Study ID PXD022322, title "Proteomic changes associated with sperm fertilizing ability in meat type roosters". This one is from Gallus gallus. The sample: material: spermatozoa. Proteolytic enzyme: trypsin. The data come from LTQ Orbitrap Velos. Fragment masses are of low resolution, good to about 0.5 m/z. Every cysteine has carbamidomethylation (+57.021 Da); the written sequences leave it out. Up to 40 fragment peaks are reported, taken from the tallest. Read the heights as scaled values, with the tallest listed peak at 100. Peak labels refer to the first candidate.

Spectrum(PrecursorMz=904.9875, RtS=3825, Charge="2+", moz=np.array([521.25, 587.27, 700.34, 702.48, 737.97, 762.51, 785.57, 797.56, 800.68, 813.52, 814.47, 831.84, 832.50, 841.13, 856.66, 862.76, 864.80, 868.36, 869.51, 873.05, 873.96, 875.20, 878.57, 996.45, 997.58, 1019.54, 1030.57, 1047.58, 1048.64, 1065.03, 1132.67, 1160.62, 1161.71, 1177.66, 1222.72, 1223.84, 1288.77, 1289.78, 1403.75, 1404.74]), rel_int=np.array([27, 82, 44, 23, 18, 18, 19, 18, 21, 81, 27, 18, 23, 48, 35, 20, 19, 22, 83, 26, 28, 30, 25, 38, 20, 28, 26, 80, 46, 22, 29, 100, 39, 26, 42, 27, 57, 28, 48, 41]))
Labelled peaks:
- 521.25: y5
- 762.51: y7 +LK
- 996.45: y9 +AY
- 1222.72: y11 +LI
- 587.27: b5
- 700.34: b6 +L
- 813.52: b7 +I
- 1047.58: b9 +AY
- 1160.62: b10 +L
- 1288.77: b11 +K
- 1403.75: b12 +D
- 702.48: b12++
- 737.97: b13++ +A
- 1030.57: b9-NH3
- 1019.54: a9
- 1132.67: a10
- 814.47: b7 iso1
- 997.58: y9 iso1
- 1048.64: b9 iso1
- 1161.71: b10 iso1
- 1223.84: y11 iso1
- 1289.78: b11 iso1
- 1404.74: b12 iso1
Likeliest peptide: SERVDLIAYLKDATSK
Certainty: 0.99
Formula: C79H133N21O27
Calculated mass: 1807.9680 Da
Share of listed intensity explained: 67%
Backbone bonds with an ion: 8 of 15
Organism: Gallus gallus
Measured neutral mass: 1807.960 Da